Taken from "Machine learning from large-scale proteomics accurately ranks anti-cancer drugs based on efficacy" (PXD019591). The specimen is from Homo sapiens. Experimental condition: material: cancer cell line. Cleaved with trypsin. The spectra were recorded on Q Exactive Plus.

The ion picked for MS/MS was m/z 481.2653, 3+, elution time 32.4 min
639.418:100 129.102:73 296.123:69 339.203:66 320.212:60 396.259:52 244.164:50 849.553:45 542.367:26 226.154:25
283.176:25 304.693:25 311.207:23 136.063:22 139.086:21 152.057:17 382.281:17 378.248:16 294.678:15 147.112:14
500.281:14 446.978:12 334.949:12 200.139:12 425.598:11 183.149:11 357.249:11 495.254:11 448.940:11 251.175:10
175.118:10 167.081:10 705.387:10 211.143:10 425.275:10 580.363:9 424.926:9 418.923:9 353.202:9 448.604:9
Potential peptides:
1. S(ph)PEAKPLPGKLPK: 99%
Elemental formula: C63H109N16O20P; Calculated monoisotopic mass: 1440.7742 Da; Explained intensity: 68%; Bonds covered: 7 of 12; Protein: 28S rRNA (cytosine(4447)-C(5))-methyltransferase (NOP2, P46087); Position in protein: 67-79; Taxon: Homo sapiens; Measured neutral mass: 1440.774 Da
Annotation: y_1 = 147.112, y_2 = 244.164, y_3 = 357.249, y_5 = 542.367, y_6 = 639.418, y_6++ = 320.212, y_8 = 849.553, y_12+++ = 425.598, y_1-H2O = 129.102, y_2-H2O = 226.154, y_11-H2O++ = 580.363, b_2-H3PO4 = 167.081, b_3-H3PO4 = 296.123, b_5-H3PO4 = 495.254, b_7-H3PO4 = 705.387, b_7-H3PO4++ = 353.202, parent-H3PO4+++ = 448.604, PL-CO internal = 183.149, AK internal = 200.139, PL internal = 211.143, PGK internal = 283.176, LPGK internal = 396.259, parent-H3PO4+++ M+1 = 448.940